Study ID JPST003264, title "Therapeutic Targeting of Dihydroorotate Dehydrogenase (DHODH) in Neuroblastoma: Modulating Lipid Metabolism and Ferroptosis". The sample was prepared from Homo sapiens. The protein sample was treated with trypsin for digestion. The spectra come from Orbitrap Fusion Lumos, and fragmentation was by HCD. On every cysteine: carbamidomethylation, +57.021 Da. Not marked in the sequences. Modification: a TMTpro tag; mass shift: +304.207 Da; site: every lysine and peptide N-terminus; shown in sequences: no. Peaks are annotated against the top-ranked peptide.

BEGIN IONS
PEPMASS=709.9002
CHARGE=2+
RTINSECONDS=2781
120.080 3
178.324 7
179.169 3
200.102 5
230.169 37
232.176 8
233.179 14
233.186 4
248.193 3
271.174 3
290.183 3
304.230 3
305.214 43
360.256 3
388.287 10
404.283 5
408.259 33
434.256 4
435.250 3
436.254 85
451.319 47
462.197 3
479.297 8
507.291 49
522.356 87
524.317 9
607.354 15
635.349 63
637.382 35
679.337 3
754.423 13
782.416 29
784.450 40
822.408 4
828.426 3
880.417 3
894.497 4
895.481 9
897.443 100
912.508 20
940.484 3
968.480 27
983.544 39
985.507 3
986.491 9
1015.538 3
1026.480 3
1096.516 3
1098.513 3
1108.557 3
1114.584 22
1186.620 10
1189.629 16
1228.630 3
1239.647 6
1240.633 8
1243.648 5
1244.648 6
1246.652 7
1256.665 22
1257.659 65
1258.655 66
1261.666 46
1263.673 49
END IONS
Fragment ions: 120.080 (Imm-F) | 200.102 (int AQ) | 305.214 (intact tag) | 408.259 (a1) | 436.254 (b1) | 451.319 (y1) | 462.197 (int AQFD) | 479.297 (a2) | 507.291 (b2) | 522.356 (y2) | 607.354 (a3) | 635.349 (b3) | 637.382 (y3) | 754.423 (a4) | 782.416 (b4) | 784.450 (y4) | 880.417 (b5-NH3) | 894.497 (y5-H2O) | 895.481 (y5-NH3) | 897.443 (b5) | 912.508 (y5) | 940.484 (a6) | 968.480 (b6) | 983.544 (y6)
First choice: MAQFDAK [secure]
Molecular formula: C51[13C]14H105N11[15N]4O17S
Calculated monoisotopic mass: 1417.7885 Da
Precursor error: -1.8 ppm
Backbone bonds with an ion: 6 of 6
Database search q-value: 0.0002
Source protein: Elongation factor 1-gamma (EEF1G, P26641)
Residues: 213-219
Taxon: Homo sapiens
Neutral mass: 1417.786 Da
Order not fixed by the main ion series: none